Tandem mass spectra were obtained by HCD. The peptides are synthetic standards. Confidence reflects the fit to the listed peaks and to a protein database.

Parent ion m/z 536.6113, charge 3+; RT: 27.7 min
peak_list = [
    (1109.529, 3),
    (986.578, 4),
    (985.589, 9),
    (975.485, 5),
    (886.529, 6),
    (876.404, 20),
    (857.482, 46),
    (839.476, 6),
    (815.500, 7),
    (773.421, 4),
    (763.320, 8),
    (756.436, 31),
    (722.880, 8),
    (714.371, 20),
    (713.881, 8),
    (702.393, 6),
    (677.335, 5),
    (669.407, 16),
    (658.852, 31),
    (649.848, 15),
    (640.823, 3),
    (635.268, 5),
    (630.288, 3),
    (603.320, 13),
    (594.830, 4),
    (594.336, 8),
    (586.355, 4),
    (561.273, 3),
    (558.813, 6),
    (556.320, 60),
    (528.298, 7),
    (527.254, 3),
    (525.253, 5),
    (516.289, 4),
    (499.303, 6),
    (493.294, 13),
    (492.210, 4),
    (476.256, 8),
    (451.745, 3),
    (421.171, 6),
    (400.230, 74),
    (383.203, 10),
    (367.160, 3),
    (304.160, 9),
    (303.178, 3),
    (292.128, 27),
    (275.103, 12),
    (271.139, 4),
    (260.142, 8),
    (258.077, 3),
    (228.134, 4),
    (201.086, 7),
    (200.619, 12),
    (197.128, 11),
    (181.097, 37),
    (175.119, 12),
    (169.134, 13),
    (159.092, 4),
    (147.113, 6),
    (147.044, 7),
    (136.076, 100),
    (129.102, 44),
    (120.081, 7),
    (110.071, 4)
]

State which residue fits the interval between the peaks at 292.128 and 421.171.
For a gap of 129.043, the match is glutamate (E), with residue mass 129.043.

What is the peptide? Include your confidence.
YQEAMKTSLGVPQR
Confidence in the match: near certain, 99%

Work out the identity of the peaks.
y1 at 175.119, y2 at 303.178, y3 at 400.230, y3(2+) at 200.619, y4 at 499.303, y5 at 556.320, y6 at 669.407, y7 at 756.436, y8 at 857.482, y9(2+) at 493.294, y10(2+) at 558.813, y11(2+) at 594.336, y12(2+) at 658.852, y13(2+) at 722.880, b2 at 292.128, b3 at 421.171, b4 at 492.210, b10 at 1109.529, y3-NH3 at 383.203, y8-H2O at 839.476, y12-H2O(2+) at 649.848, y13-H2O(2+) at 713.881, y13-NH3(2+) at 714.371, b2-NH3 at 275.103, internal VP-CO at 169.134, internal VP at 197.128, internal EA at 201.086, internal MK at 260.142, immonium Y at 136.076